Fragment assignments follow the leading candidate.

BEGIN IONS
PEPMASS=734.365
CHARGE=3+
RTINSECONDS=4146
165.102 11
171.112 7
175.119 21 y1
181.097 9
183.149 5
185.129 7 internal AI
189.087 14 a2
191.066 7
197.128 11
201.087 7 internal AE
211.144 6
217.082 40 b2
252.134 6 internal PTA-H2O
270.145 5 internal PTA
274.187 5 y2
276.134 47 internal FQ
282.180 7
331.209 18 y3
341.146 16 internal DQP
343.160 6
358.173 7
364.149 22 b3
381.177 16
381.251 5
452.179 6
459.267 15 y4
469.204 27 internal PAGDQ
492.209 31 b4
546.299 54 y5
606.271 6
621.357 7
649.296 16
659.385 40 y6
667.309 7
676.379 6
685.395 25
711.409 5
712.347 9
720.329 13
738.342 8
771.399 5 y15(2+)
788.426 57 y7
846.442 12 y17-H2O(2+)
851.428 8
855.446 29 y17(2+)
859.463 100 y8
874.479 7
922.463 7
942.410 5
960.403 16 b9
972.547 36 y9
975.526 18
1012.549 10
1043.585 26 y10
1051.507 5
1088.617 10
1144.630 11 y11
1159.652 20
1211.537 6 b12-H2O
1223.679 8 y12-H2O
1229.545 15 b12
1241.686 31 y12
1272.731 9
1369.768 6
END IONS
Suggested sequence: SEFQPAGDQPTAIAELSQGVR
Confidence: confident
Modified residues: none
Bond coverage: 16 of 20
Source protein: UvrABC system protein B (uvrB, A1B1L9)
Location: 44-64
Protein's organism: Paracoccus denitrificans
Probably co-isolated: VPIALTYIHGIGSK [z=2] - b2 197.128, b4 381.251, y8 874.479, y9 975.526, y10 1088.617, y11 1159.652, y12 1272.731

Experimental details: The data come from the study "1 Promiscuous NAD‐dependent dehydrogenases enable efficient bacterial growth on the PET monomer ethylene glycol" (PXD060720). Sample origin: Paracoccus denitrificans SD1. Recorded for this sample: material: cells. Peptides were generated by digestion with trypsin. Instrument: Orbitrap Exploris 480, HCD.